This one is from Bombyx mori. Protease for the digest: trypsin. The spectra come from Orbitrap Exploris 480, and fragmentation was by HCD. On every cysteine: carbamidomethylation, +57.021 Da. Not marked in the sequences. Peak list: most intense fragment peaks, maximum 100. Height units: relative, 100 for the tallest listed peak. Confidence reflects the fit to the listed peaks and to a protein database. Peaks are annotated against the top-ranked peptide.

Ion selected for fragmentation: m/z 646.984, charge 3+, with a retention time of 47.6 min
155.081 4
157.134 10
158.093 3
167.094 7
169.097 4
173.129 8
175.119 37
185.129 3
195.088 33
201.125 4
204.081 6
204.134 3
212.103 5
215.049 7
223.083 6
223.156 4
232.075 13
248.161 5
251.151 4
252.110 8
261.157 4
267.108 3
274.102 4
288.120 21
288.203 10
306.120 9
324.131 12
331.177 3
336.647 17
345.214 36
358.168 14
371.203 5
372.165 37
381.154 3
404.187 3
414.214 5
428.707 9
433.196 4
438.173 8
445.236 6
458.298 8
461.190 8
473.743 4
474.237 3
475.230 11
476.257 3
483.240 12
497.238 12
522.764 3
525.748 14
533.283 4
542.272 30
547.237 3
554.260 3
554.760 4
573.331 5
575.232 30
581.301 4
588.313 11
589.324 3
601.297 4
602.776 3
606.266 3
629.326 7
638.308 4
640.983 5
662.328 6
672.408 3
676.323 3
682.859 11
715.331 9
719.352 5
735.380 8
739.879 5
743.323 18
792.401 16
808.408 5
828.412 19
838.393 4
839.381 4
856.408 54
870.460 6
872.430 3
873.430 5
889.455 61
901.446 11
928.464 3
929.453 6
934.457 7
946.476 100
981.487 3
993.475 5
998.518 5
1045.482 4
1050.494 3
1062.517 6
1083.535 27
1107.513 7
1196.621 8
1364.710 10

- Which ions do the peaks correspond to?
  - 946.476: y9
- 889.455: y8
- 856.408: b8
- 372.165: b7^2
- 175.119: y1
- 195.088: b2
- 575.232: b5
- 542.272: y10^2
- 1083.535: y10
- 288.120: b5^2
- 828.412: a8
- 743.323: b7
- 336.647: b6^2
- 792.401: y7
- 525.748: b10^2
- 324.131: b3
- 497.238: b9^2
- 588.313: y5
- 682.859: y13^2
- 901.446: y17^2
- 475.230: y4
- 157.134: int. AL-CO
- 1364.710: y13
- 306.120: b3-H2O
- 428.707: b8^2
- 715.331: a7
- 252.110: int. HN
- 461.190: b4
- 735.380: y6
- 1196.621: y11
- 438.173: int. GEHN
- 167.094: a2
- 445.236: y8^2
- 929.453: y9-NH3
- 739.879: y14^2
- 993.475: b9
- 212.103: int. NP
- 640.983: precursor-H2O^3
- 808.408: y15^2
- 223.156: int. LH-CO
- 251.151: int. LH
- 839.381: b8-NH3
- 601.297: y17^3
- 155.081: int. GP
- 838.393: b8-H2O
- 433.196: a4
- 169.097: int. PA
- 473.743: y9^2
- 1050.494: b10
- 872.430: y8-NH3
- 547.237: a5
- 185.129: int. AL
- 158.093: y1-NH3
- 267.108: int. EH
- 381.154: int. EHN
- 404.187: y3
- 676.323: b13^2
- 928.464: y9-H2O

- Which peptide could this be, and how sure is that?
  HGEHNPALHGPGFLANDR
Confidence: almost certain
Probable second peptide in the scan: ACQDM[Oxidation]VDIPTK [z=2] - b2 232.075, y2 248.161, y3 345.214, y4 458.298, y8 934.457, y9 1062.517